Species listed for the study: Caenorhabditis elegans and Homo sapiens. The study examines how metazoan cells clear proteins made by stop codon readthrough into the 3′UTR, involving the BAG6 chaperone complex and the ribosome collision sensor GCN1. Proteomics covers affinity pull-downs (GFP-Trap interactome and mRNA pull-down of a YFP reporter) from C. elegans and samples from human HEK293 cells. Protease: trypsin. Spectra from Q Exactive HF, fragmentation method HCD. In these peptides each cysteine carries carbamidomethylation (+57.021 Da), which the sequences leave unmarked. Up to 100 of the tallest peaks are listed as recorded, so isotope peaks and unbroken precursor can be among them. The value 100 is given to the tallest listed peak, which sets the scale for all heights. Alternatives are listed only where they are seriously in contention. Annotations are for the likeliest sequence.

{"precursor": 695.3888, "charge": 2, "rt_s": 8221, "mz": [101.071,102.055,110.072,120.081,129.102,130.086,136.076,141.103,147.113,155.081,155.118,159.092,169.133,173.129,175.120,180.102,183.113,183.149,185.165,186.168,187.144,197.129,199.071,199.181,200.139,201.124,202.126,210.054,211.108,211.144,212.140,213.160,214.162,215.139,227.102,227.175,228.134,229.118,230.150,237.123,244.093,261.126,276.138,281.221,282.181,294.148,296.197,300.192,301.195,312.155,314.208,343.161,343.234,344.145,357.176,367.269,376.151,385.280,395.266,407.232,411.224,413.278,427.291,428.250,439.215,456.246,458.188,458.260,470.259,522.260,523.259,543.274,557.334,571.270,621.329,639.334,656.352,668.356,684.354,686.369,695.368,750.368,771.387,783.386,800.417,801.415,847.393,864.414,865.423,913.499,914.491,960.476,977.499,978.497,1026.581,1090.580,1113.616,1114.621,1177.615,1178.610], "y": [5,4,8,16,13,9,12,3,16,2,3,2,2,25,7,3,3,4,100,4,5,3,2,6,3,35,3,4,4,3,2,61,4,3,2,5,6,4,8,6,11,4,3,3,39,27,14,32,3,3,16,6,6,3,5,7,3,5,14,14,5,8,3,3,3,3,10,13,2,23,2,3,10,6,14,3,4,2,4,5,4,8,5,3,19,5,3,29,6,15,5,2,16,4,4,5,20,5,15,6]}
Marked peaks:
147.113 → y1
294.148 → y2
407.232 → y3
522.260 → y4
621.329 → y5
750.368 → y6
864.414 → y7
977.499 → y8
1090.580 → y9
1177.615 → y10
213.160 → b2
300.192 → b3
413.278 → b4
129.102 → y1-H2O
130.086 → y1-NH3
230.150 → y2-CH4SO
276.138 → y2-H2O
343.234 → y3-CH4SO
458.260 → y4-CH4SO
557.334 → y5-CH4SO
686.369 → y6-CH4SO
800.417 → y7-CH4SO
847.393 → y7-NH3
913.499 → y8-CH4SO
960.476 → y8-NH3
1026.581 → y9-CH4SO
1113.616 → y10-CH4SO
282.181 → b3-H2O
395.266 → b4-H2O
185.165 → a2
385.280 → a4
173.129 → LS-CO internal
183.113 → LS-H2O internal
199.181 → LL-CO internal
200.139 → LN-CO internal
201.124 → LS internal
211.108 → EV-H2O internal
227.175 → LL internal
228.134 → LN internal
229.118 → EV internal
244.093 → NE internal
261.126 → IM[Oxidation] internal
296.197 → LSL-H2O internal
314.208 → LSL internal
343.161 → NEV internal
344.145 → EVD internal
357.176 → LNE internal
376.151 → DIM[Oxidation] internal
427.291 → LSLL internal
428.250 → SLLN internal
456.246 → LNEV internal
458.188 → NEVD internal
470.259 → LLNE internal
102.055 → imm E
186.168 → a2 13C
202.126 → LS internal 13C
214.162 → b2 13C
301.195 → b3 13C
801.415 → y7-CH4SO 13C
865.423 → y7 13C
978.497 → y8 13C
1114.621 → y10-CH4SO 13C
1178.610 → y10 13C
ID: VLSLLNEVDIM[Oxidation]K
Est. probability: 0.99
Modifications: oxidation on M11 | Monoisotopic mass: 1388.7585 Da | Species: Caenorhabditis elegans | Neutral mass: 1388.763 Da | Residues the ladder does not order: V1-L2